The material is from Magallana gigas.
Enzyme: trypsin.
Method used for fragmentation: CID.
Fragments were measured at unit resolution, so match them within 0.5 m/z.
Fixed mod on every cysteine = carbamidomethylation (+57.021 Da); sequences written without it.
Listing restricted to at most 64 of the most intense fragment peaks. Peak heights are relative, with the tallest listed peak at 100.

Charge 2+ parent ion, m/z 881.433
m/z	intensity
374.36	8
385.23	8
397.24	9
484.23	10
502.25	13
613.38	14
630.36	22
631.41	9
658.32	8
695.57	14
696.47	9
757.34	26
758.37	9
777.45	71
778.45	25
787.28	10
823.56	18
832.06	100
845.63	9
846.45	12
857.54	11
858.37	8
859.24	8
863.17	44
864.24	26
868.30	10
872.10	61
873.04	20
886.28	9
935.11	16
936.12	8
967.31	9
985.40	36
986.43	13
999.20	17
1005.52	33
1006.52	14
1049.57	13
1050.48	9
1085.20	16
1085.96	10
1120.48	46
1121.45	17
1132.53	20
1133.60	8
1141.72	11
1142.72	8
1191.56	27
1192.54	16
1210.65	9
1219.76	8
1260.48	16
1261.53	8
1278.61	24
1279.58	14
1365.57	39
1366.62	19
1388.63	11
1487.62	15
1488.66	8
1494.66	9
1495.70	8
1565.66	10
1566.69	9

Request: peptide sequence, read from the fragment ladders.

Converting the precursor at m/z 881.433 (2+) to neutral mass gives 1760.851 Da.

Take water plus a proton (19.018) as the start and read the y series from the C-terminus:
y? 374.36: +355.34 = a gap of unknown composition
y? 502.25: +127.89 = K/Q
y? 630.36: +128.11 = K/Q
y? 777.45: +147.09 = F
y? 1005.52: +228.07 = possibly D + L/I, or E + V, or M + P, or N + N (order not shown)
y? 1120.48: +114.96 = D
y? 1191.56: +71.08 = A
y? 1278.61: +87.05 = S
y? 1365.57: +86.96 = S
y? 1494.66: +129.09 = E
y? 1565.66: +71.00 = A
Between the last y ion and the whole peptide (MH+): 196.20 = possibly P + V (order not shown)

Series: b; read from: N-terminus; start: a proton (1.007):
b? 397.24: +396.23 = a gap of unknown composition
b? 484.23: +86.99 = S
b? 757.34: +273.11 = possibly C(+57.02) + L/I, or S + W (order not shown)
b? 886.28: +128.94 = E
b? 985.40: +99.12 = V
b? 1132.53: +147.13 = F
b? 1260.48: +127.95 = K/Q
b? 1388.63: +128.15 = K/Q
b? 1487.62: +98.99 = V
Taking water and the last b ion from MH+ leaves 256.23 = perhaps K/Q + K/Q

That gives {196.20}AESSADEVF(K/Q)(K/Q)V{256.23}; these steps do not settle the rest.

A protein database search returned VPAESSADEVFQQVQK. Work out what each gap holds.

VP accounts for the 196.20 gap (calc. 196.121).
QK accounts for the 256.23 gap (calc. 256.154).
Whole peptide: calculated 1760.858 Da, measured 1760.851.

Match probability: 99%
Annotation: 374.36: y3, 502.25: y4, 630.36: y5, 777.45: y6, 1005.52: y8, 1120.48: y9, 1191.56: y10, 1278.61: y11, 1365.57: y12, 1494.66: y13, 1565.66: y14, 832.06: y15++, 397.24: b4, 484.23: b5, 757.34: b8, 886.28: b9, 985.40: b10, 1132.53: b11, 1260.48: b12, 1388.63: b13, 1487.62: b14, 613.38: y5-NH3, 868.30: b9-H2O, 967.31: b10-H2O, 872.10: p-H2O++, 631.41: y5 isotope, 758.37: b8 isotope, 778.45: y6 isotope, 986.43: b10 isotope, 1006.52: y8 isotope, 1121.45: y9 isotope, 1133.60: b11 isotope, 1192.54: y10 isotope, 1261.53: b12 isotope, 1279.58: y11 isotope, 1366.62: y12 isotope, 1488.66: b14 isotope, 1495.70: y13 isotope, 1566.69: y14 isotope